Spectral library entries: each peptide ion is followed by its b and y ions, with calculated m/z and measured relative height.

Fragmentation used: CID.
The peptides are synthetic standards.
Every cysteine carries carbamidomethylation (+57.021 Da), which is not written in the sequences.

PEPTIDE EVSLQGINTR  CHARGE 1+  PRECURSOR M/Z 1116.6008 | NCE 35
429.234 1 b4
503.294 3 y4
557.293 4 b5
560.315 12 y5
614.314 4 b6
688.374 7 y6
727.398 3 b7
801.458 12 y7
888.490 11 y8
942.489 2 b9
987.558 100 y9

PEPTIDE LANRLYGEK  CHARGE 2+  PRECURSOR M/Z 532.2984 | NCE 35
185.128 4 b2
276.155 7 y2
333.177 24 y3
394.724 1 b7^2
440.238 17 y7^2
455.272 18 b4
459.246 3 b8^2
475.756 27 y8^2
496.240 20 y4
568.357 18 b5
609.324 9 y5
731.420 51 b6
765.425 3 y6
788.441 29 b7
879.468 14 y7
917.484 100 b8
950.505 5 y8

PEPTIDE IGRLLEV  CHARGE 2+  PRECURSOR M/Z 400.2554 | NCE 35
118.086 11 y1
171.113 2 b2
247.129 11 y2
277.195 3 b5^2
327.214 42 b3
341.716 77 b6^2
343.713 2 y6^2
360.213 3 y3
440.298 9 b4
473.297 1 y4
553.382 69 b5
629.398 5 y5
682.425 100 b6
686.420 16 y6